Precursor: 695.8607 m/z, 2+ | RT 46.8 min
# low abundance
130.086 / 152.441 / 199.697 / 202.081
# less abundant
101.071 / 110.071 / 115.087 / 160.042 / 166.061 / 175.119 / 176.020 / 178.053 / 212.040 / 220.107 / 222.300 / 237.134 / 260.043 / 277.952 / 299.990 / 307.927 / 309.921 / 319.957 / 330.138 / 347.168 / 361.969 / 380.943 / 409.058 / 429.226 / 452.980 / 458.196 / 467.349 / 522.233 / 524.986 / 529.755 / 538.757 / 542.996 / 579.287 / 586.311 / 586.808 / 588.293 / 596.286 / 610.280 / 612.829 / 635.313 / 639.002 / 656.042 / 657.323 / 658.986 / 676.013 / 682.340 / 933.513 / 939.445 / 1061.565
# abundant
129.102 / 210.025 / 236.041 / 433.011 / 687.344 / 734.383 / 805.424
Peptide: SNQQKAVLMSER
Assignment confidence: 0.99
Modified residues: none
Molecular formula: C56H99N19O20S
Monoisotopic mass: 1389.7034 Da
Error: +2.4 ppm
Explained intensity: 29%
Cleavage: one end was not made by the enzyme
Ion assignments:
| m/z | ion |
|---|---|
| 175.12 | y1 |
| 522.23 | y4 |
| 635.31 | y5 |
| 734.38 | y6 |
| 805.42 | y7 |
| 933.51 | y8 |
| 1061.57 | y9 |
| 202.08 | b2 |
| 330.14 | b3 |
| 458.20 | b4 |
| 657.32 | b6 |
| 586.31 | y10-H2O^2 |
| 586.81 | y10-NH3^2 |
| 687.34 | precursor-NH3^2 |
| 101.07 | immonium Q |

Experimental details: Species listed for the study: Homo sapiens and Mus musculus. Digestion enzyme: trypsin. Mass spectrometer used: Q Exactive.